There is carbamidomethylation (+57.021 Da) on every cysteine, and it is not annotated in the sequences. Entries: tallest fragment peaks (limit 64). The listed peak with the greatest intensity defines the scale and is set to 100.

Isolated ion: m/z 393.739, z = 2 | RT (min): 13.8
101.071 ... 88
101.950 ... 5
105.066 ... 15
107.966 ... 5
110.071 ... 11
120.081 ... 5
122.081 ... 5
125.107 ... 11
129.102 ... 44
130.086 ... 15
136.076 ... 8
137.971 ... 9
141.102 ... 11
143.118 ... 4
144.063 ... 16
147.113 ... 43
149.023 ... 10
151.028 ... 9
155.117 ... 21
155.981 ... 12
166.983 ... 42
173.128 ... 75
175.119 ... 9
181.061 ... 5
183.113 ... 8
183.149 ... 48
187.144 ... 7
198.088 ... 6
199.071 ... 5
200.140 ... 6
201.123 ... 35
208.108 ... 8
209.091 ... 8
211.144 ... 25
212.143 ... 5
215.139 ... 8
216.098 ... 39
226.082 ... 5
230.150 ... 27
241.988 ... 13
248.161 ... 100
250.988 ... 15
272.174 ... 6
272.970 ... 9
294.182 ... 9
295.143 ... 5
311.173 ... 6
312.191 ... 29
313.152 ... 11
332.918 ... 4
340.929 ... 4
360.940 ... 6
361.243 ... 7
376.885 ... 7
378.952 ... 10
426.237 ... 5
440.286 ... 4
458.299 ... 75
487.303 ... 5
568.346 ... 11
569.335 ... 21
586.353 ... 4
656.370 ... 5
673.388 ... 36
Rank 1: LSQPITK
ID confidence: low
Runners-up: ISQPLTK (low)
Leucine and isoleucine cannot be told apart here.
Neutral mass: 785.463 Da
Identified fragments under the best match: 101.07 [imm Q], 129.10 [y1-H2O], 130.09 [y1-NH3], 147.11 [y1], 173.13 [a2], 183.11 [b2-H2O], 183.15 [internal PI-CO], 187.14 [internal IT-CO], 198.09 [internal SQ-H2O], 201.12 [b2], 211.14 [internal PI], 215.14 [internal IT], 216.10 [internal SQ], 230.15 [y2-H2O], 248.16 [y2], 294.18 [internal PIT-H2O], 311.17 [b3-H2O], 312.19 [internal PIT], 313.15 [internal SQP], 361.24 [y3], 426.24 [b4], 440.29 [y4-H2O], 458.30 [y4], 568.35 [y5-H2O], 569.34 [y5-NH3], 586.35 [y5], 656.37 [y6-NH3], 673.39 [y6]

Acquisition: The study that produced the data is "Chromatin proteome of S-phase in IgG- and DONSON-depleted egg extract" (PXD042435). Sample source (organism): Xenopus laevis. Sample details: material: egg extract replicating chromatin; fraction: band 04. Protease used: trypsin. Acquisition instrument: Orbitrap Fusion Lumos.